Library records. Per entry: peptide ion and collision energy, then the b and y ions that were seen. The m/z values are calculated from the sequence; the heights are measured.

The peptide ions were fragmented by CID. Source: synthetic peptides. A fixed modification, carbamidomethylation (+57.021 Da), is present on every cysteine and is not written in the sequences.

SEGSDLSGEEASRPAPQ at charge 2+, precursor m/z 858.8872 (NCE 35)
| 244.129 | 150 | (y2),
| 274.103 | 10 | (b3),
| 315.166 | 17 | (y3),
| 361.135 | 12 | (b4),
| 412.219 | 376 | (y4),
| 428.220 | 4 | (y8++),
| 476.162 | 68 | (b5),
| 521.252 | 3 | (y10++),
| 568.320 | 339 | (y5),
| 589.246 | 79 | (b6),
| 621.310 | 13 | (y12++),
| 653.281 | 10 | (b13++),
| 655.352 | 453 | (y6),
| 676.278 | 87 | (b7),
| 701.808 | 15 | (b14++),
| 722.339 | 14 | (y14++),
| 726.389 | 421 | (y7),
| 733.300 | 37 | (b8),
| 737.326 | 71 | (b15++),
| 750.850 | 79 | (y15++),
| 785.853 | 129 | (b16++),
| 815.371 | 19 | (y16++),
| 862.342 | 4 | (b9),
| 984.474 | 137 | (y9),
| 991.385 | 137 | (b10),
| 1041.496 | 593 | (y10),
| 1062.422 | 149 | (b11),
| 1128.528 | 755 | (y11),
| 1149.454 | 129 | (b12),
| 1241.612 | 177 | (y12),
| 1305.555 | 1000 | (b13),
| 1356.639 | 62 | (y13),
| 1402.608 | 15 | (b14),
| 1443.671 | 10 | (y14),
| 1473.645 | 638 | (b15),
| 1500.693 | 20 | (y15),
| 1570.698 | 5 | (b16)

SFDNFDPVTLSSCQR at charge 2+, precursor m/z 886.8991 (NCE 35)
| 303.178 | 19 | (y2),
| 350.135 | 12 | (b3),
| 426.206 | 6 | (y7++),
| 463.208 | 56 | (y3),
| 464.178 | 51 | (b4),
| 524.266 | 18 | (y9++),
| 550.240 | 285 | (y4),
| 581.780 | 20 | (y10++),
| 611.246 | 178 | (b5),
| 637.272 | 789 | (y5),
| 655.314 | 10 | (y11++),
| 712.335 | 64 | (y12++),
| 726.273 | 402 | (b6),
| 750.356 | 258 | (y6),
| 769.849 | 63 | (y13++),
| 823.326 | 63 | (b7),
| 843.383 | 83 | (y14++),
| 851.404 | 610 | (y7),
| 922.394 | 249 | (b8),
| 950.472 | 53 | (y8),
| 1023.442 | 129 | (b9),
| 1047.525 | 1000 | (y9),
| 1136.526 | 315 | (b10),
| 1162.552 | 417 | (y10),
| 1223.558 | 103 | (b11),
| 1309.620 | 80 | (y11),
| 1310.590 | 70 | (b12),
| 1423.663 | 11 | (y12),
| 1470.621 | 10 | (b13),
| 1538.690 | 10 | (y13),
| 1598.679 | 36 | (b14),
| 1685.759 | 3 | (y14)

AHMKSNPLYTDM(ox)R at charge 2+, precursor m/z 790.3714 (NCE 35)
| 322.154 | 804 | (y2),
| 335.160 | 22 | (b6++),
| 340.144 | 485 | (b3),
| 407.692 | 45 | (y6++),
| 437.181 | 83 | (y3),
| 440.229 | 14 | (b8++),
| 456.218 | 40 | (y7++),
| 468.239 | 94 | (b4),
| 513.240 | 45 | (y8++),
| 521.761 | 17 | (b9++),
| 538.229 | 224 | (y4),
| 555.271 | 74 | (b5),
| 572.284 | 26 | (b10++),
| 620.803 | 65 | (y10++),
| 629.798 | 34 | (b11++),
| 669.314 | 475 | (b6),
| 686.323 | 414 | (y11++),
| 701.292 | 340 | (y5),
| 703.316 | 331 | (b12++),
| 754.853 | 464 | (y12++),
| 766.366 | 52 | (b7),
| 814.376 | 68 | (y6),
| 879.451 | 179 | (b8),
| 911.429 | 1000 | (y7),
| 1025.472 | 307 | (y8),
| 1042.514 | 244 | (b9),
| 1112.504 | 699 | (y9),
| 1143.562 | 53 | (b10),
| 1240.599 | 459 | (y10),
| 1258.589 | 979 | (b11),
| 1371.640 | 311 | (y11),
| 1405.624 | 36 | (b12)

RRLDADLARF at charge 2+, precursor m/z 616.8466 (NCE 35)
| 306.682 | 3 | (b5++),
| 311.171 | 9 | (y5++),
| 313.210 | 27 | (b2),
| 322.187 | 17 | (y2),
| 364.196 | 19 | (b6++),
| 393.224 | 23 | (y3),
| 404.203 | 15 | (y7++),
| 420.738 | 10 | (b7++),
| 426.294 | 16 | (b3),
| 456.257 | 30 | (b8++),
| 506.309 | 391 | (y4),
| 534.307 | 1000 | (b9++),
| 538.796 | 399 | (y9++),
| 541.320 | 167 | (b4),
| 612.358 | 1 | (b5),
| 621.336 | 5 | (y5),
| 692.373 | 192 | (y6),
| 727.385 | 195 | (b6),
| 807.400 | 37 | (y7),
| 840.469 | 12 | (b7),
| 911.506 | 13 | (b8),
| 920.484 | 30 | (y8),
| 1067.607 | 21 | (b9),
| 1076.585 | 13 | (y9)